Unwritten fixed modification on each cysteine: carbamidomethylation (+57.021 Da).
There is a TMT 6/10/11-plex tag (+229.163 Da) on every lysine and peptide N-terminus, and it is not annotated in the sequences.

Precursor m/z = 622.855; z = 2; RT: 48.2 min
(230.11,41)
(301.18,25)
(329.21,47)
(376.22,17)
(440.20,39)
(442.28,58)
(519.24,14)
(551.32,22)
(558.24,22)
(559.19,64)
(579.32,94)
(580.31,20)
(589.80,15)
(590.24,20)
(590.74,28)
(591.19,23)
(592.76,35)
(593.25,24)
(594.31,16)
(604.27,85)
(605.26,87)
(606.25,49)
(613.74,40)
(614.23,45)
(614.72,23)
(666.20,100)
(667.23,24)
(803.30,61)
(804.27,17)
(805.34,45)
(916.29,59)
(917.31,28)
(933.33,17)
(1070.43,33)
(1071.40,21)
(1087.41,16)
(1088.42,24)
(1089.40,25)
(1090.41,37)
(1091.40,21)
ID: VLHPEQHR
Assignment confidence: 99%
Mods: only the fixed ones; Molecular formula: C52[13C]4H90N17[15N]O14; Bond coverage: 6 of 7; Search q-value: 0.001; Neutral mass: 1243.695 Da; Order taken from the database: P4-E5
Peak annotations:
(230.11,41) = ?
(301.18,25) = a1+
(329.21,47) = b1+
(376.22,17) = ?
(440.20,39) = y3+
(442.28,58) = b2+
(519.24,14) = ?
(551.32,22) = a3+
(558.24,22) = ?
(559.19,64) = ?
(579.32,94) = b3+
(580.31,20) = b3+ isotope
(589.80,15) = ?
(590.24,20) = ?
(590.74,28) = ?
(591.19,23) = ?
(592.76,35) = ?
(593.25,24) = ?
(594.31,16) = ?
(604.27,85) = ?
(605.26,87) = ?
(606.25,49) = ?
(613.74,40) = ?
(614.23,45) = precursor-H2O++
(614.72,23) = ?
(666.20,100) = y5+
(667.23,24) = y5+ isotope
(803.30,61) = y6+
(804.27,17) = y6+ isotope
(805.34,45) = b5+
(916.29,59) = y7+
(917.31,28) = y7+ isotope
(933.33,17) = b6+
(1070.43,33) = b7+
(1071.40,21) = b7+ isotope
(1087.41,16) = ?
(1088.42,24) = ?
(1089.40,25) = ?
(1090.41,37) = ?
(1091.40,21) = ?

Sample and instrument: Species in the dataset: Homo sapiens and Bos taurus. Sample conditions: strain: MM.1S; material: cells. Proteins were digested with trypsin. Fragmentation: CID; instrument: Orbitrap Fusion Lumos. Fragments were measured at unit resolution, so match them within 0.5 m/z.